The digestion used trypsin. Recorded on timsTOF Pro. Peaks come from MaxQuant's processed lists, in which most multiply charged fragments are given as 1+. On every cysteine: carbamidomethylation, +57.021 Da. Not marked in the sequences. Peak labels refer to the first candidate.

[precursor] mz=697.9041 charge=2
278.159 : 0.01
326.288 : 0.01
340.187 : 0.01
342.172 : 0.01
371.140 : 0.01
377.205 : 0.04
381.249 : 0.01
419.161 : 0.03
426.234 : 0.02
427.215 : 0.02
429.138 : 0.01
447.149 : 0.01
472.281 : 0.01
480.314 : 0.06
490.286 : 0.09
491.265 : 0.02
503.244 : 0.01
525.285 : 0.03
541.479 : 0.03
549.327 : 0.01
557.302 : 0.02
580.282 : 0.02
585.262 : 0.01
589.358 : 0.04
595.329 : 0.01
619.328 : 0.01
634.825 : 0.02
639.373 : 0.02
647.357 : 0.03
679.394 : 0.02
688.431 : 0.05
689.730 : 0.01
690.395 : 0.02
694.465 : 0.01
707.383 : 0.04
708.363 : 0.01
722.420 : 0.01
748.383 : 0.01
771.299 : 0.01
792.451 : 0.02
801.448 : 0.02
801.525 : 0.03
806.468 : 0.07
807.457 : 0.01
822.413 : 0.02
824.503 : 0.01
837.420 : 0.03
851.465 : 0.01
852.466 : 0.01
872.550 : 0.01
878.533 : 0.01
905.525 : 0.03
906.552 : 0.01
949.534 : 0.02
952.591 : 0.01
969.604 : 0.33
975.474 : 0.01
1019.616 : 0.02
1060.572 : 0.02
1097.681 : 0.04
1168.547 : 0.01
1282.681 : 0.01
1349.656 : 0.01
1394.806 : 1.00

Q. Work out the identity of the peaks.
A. 377.205 is y3, 490.286 is y4, 589.358 is y5, 688.431 is y6, 872.550 is y8, 969.604 is y9, 1097.681 is y10, 707.383 is b6, 806.468 is b7, 905.525 is b8, 472.281 is y4-H2O, 679.394 is a6, 1394.806 is parent, 381.249 is internal PALV

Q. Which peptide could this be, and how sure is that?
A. (pyro)-QWKPALVVLTEK, probability 99%